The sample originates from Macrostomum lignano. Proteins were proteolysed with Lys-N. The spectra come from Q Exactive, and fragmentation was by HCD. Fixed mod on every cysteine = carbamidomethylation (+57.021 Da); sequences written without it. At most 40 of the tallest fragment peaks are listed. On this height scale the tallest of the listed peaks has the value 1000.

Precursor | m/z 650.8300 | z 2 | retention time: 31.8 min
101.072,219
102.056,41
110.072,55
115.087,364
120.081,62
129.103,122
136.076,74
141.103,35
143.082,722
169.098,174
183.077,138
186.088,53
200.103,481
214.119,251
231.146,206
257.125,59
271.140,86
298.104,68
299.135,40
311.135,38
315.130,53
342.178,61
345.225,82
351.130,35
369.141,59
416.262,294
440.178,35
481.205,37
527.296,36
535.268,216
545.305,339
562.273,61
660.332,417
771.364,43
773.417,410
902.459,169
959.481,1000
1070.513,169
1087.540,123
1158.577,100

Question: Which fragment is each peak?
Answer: 345.225 -> y3, 416.262 -> y4, 545.305 -> y5, 660.332 -> y6, 773.417 -> y7, 902.459 -> y8, 959.481 -> y9, 1087.540 -> y10, 1158.577 -> y11, 143.082 -> b2, 214.119 -> b3, 342.178 -> b4, 527.296 -> y5-H2O, 1070.513 -> y10-NH3, 535.268 -> y10-H2O 2+, 115.087 -> a2, 186.088 -> internal QG, 200.103 -> internal AQ, 257.125 -> internal AQG, 271.140 -> internal AAQ, 315.130 -> internal QGE, 101.072 -> imm Q, 102.056 -> imm E

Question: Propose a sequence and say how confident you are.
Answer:
  AAAQGELDEARGL, probability 0.99

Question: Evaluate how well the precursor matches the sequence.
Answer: Theoretical m/z 650.8282; mass error +2.7 ppm.